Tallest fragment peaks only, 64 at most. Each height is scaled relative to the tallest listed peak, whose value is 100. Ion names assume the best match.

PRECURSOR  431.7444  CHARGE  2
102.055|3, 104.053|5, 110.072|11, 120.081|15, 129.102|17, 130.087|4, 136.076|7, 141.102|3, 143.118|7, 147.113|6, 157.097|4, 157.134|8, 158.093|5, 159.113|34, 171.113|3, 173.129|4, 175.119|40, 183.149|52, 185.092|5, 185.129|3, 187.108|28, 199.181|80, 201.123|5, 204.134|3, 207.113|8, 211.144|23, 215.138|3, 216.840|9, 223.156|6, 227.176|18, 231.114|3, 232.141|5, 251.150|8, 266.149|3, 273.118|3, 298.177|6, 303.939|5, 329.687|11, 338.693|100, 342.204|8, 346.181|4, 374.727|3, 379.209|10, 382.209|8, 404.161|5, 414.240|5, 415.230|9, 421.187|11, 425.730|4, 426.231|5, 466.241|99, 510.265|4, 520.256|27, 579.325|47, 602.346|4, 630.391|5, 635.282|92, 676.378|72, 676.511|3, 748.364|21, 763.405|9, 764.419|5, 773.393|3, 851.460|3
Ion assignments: 120.08 = imm F, 157.10 = SP-CO internal, 158.09 = y1-NH3, 159.11 = a2, 173.13 = LS-CO internal, 175.12 = y1, 183.15 = PL-CO internal, 185.09 = SP internal, 187.11 = b2, 201.12 = LS internal, 211.14 = PL internal, 232.14 = y2, 266.15 = b3-H2O, 298.18 = SPL internal, 329.69 = y6-H2O^2, 338.69 = y6^2, 379.21 = y3, 382.21 = y7^2, 466.24 = y4, 579.33 = y5, 676.38 = y6, 763.41 = y7
Top candidate: VSPLSFGR, 99%
Modifications: none
Elemental formula: C39H63N11O11
Theoretical neutral mass: 861.4709 Da
Precursor mass error: +3.9 ppm
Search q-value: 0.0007
From protein: Caveolae-associated protein 2 (Cavin2, Q63918)
Position in protein: 292-299
Order not shown by the fragments: none

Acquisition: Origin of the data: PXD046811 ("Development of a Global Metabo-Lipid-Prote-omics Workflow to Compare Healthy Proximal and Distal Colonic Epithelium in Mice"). This sample is of Mus musculus origin. Sample details: genotype: wild type; health: healthy. Cleaved with trypsin. Recorded with HCD fragmentation (instrument: Q Exactive HF-X).